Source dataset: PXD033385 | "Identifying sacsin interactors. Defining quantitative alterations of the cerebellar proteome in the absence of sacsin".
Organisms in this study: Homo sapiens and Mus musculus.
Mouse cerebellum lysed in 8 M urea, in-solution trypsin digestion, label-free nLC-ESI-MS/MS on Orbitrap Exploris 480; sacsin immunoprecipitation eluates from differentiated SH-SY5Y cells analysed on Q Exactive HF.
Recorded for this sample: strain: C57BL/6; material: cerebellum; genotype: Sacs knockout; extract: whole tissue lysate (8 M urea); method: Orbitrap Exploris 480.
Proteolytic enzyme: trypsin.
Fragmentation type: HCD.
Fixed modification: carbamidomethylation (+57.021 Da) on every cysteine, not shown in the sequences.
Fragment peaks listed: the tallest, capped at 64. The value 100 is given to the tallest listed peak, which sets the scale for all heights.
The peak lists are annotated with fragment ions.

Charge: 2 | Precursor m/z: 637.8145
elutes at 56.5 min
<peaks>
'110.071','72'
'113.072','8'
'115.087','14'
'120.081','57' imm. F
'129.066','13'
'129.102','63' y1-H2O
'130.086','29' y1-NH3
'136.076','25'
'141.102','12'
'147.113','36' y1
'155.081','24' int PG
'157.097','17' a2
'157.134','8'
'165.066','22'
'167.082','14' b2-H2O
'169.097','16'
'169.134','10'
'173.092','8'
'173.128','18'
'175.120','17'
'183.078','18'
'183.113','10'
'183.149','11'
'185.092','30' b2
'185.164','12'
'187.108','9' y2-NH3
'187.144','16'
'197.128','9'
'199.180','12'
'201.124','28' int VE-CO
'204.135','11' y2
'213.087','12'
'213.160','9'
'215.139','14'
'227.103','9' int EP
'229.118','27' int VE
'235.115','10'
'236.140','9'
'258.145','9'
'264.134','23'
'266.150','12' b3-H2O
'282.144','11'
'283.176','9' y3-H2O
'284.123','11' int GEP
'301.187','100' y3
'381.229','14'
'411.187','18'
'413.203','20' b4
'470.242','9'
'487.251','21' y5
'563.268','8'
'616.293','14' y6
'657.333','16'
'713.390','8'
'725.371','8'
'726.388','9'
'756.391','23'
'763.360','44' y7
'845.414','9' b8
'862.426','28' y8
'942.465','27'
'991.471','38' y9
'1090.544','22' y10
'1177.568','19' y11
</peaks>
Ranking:
- PSVEVFEGEPGK | confident
Elemental formula: C57H87N13O20 | Theoretical neutral mass: 1273.6190 Da | Mass error: -3.6 ppm | Share of listed intensity explained: 55% | Protein: Peroxiredoxin-5, mitochondrial (Prdx5, P99029) | Organism: Mus musculus